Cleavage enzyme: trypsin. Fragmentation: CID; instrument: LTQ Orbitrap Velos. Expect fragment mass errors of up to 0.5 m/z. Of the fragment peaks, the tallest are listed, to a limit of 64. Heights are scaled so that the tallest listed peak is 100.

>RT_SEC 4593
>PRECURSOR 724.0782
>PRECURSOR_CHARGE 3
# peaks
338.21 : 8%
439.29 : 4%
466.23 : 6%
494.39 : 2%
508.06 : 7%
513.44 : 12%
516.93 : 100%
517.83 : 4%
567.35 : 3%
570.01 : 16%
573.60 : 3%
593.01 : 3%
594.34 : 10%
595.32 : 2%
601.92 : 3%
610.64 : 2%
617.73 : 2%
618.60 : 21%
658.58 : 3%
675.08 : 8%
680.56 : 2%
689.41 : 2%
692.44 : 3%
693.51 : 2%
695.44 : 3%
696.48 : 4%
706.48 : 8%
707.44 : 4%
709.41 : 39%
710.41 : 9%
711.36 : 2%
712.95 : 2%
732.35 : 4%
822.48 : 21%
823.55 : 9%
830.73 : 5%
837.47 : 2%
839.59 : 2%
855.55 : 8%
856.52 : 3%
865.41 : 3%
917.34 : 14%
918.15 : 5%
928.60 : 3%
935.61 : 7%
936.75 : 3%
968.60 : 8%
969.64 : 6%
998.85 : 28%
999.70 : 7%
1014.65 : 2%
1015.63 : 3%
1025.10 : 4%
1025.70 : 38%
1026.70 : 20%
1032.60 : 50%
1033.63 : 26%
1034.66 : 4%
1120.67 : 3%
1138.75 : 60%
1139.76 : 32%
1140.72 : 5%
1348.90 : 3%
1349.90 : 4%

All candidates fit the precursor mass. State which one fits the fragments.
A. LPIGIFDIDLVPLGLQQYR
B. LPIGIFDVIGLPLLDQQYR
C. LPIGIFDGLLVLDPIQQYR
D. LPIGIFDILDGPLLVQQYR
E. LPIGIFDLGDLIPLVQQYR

Pick B, LPIGIFDVIGLPLLDQQYR. Count of matched b and y ions: 6 for A, 18 for B, 8 for C, 6 for D and 6 for E.

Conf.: 99%
Annotation:
| m/z | ion |
|---|---|
| 338.21 | y2 |
| 466.23 | y3 |
| 494.39 | b5 |
| 513.44 | b10++ |
| 516.93 | y8++ |
| 570.01 | b11++ |
| 573.60 | y9++ |
| 594.34 | y4 |
| 595.32 | y4 isotope |
| 601.92 | y10++ |
| 618.60 | b12++ |
| 658.58 | y11++ |
| 675.08 | b13++ |
| 692.44 | y5-NH3 |
| 709.41 | y5 |
| 710.41 | y5 isotope |
| 822.48 | y6 |
| 823.55 | y6 isotope |
| 837.47 | b8-H2O |
| 855.55 | b8 |
| 856.52 | b8 isotope |
| 917.34 | b17++ |
| 935.61 | y7 |
| 936.75 | y7 isotope |
| 968.60 | b9 |
| 969.64 | b9 isotope |
| 998.85 | b18++ |
| 1014.65 | y8-H2O |
| 1015.63 | y8-NH3 |
| 1025.70 | b10 |
| 1026.70 | b10 isotope |
| 1032.60 | y8 |
| 1033.63 | y8 isotope |
| 1138.75 | b11 |
| 1139.76 | b11 isotope |
| 1348.90 | b13 |